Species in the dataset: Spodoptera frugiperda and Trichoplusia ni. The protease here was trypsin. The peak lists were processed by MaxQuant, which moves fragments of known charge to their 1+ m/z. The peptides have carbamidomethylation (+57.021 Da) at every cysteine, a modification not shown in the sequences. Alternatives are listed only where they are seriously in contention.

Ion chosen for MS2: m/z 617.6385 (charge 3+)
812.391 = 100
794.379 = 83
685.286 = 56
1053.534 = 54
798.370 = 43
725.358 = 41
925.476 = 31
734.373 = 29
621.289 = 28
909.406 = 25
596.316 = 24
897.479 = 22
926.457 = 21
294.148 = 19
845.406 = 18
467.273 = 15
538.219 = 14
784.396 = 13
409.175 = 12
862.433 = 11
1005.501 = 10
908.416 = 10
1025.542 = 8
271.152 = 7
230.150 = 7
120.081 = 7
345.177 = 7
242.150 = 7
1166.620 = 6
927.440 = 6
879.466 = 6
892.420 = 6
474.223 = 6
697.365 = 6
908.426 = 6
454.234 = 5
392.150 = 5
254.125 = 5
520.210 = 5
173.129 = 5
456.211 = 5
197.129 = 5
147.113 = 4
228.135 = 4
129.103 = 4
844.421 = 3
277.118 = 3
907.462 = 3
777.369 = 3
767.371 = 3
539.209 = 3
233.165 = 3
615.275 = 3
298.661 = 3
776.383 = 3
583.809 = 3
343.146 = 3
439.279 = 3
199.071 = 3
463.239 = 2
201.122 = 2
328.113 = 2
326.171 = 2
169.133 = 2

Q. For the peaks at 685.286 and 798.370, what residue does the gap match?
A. The residue mass of leucine or isoleucine (L/I) is 113.084, which matches the gap of 113.084.

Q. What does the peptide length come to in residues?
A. The peptide is 15 residues long.

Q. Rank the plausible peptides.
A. NRPVEESLQLFEDM[+15.9949]K - 99%

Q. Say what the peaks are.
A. b7 (812.391) | b7-H2O (794.379) | y5 (685.286) | b9 (1053.534) | y6 (798.370) | b6 (725.358) | b8 (925.476) | y6-CH4SO (734.373) | y5-CH4SO (621.289) | y7-NH3 (909.406) | b5 (596.316) | a8 (897.479) | y2 (294.148) | b4 (467.273) | y4 (538.219) | a7 (784.396) | y3 (409.175) | y7-CH4SO (862.433) | y7-H2O (908.416) | a9 (1025.542) | b2 (271.152) | y2-CH4SO (230.150) | imm. F (120.081) | y3-CH4SO (345.177) | internal-LQ (242.150) | b10 (1166.620) | y4-CH4SO (474.223) | a6 (697.365) | b8-H2O 2+ (454.234) | y3-NH3 (392.150) | b2-NH3 (254.125) | y4-H2O (520.210) | internal-SL-CO (173.129) | internal-PV (197.129) | y1 (147.113) | y1-H2O (129.103) | y2-NH3 (277.118) | b8-H2O (907.462) | b5 2+ (298.661) | b10 2+ (583.809) | y5 2+ (343.146) | a4 (439.279) | b8 2+ (463.239) | internal-SL (201.122) | internal-PVE (326.171) | internal-PV-CO (169.133)

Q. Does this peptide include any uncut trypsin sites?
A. Missed sites: 0.